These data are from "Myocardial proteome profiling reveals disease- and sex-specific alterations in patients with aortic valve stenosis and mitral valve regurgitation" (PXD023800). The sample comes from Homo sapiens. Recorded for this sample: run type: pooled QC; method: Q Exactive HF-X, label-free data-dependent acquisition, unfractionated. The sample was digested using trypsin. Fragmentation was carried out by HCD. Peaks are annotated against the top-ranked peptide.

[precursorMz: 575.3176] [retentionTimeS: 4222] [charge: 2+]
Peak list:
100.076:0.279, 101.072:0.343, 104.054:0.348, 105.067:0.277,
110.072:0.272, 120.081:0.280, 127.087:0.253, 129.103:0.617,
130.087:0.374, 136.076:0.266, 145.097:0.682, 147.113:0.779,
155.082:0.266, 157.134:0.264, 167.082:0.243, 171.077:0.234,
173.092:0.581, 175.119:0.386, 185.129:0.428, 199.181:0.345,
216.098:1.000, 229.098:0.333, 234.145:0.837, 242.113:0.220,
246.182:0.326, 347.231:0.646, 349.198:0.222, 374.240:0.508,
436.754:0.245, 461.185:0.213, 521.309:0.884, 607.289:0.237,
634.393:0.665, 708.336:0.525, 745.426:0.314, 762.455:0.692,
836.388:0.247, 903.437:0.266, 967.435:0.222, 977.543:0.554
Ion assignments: 101.072 imm Q | 120.081 imm F | 129.103 y1-H2O | 130.087 y1-NH3 | 145.097 a2 | 147.113 y1 | 155.082 b2-H2O | 173.092 b2 | 216.098 int(SQ) | 242.113 b3-H2O | 246.182 y2 | 374.240 y4 | 521.309 y5 | 634.393 y6 | 745.426 y7-NH3 | 762.455 y7 | 977.543 y9
Best hit: ATSQQIFGAVK (99%)
Theoretical neutral mass: 1148.6190 Da
Precursor mass error: +1.5 ppm
Bonds covered: 7 of 10
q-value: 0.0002
From protein: MICOS complex subunit MIC27 (APOOL, Q6UXV4)
Residues: 170-180
Organism: Homo sapiens
Observed mass: 1148.621 Da
Specificity: one end was not made by the enzyme
Residues the ladder does not order: A1-T2, S3-Q4, G8-A9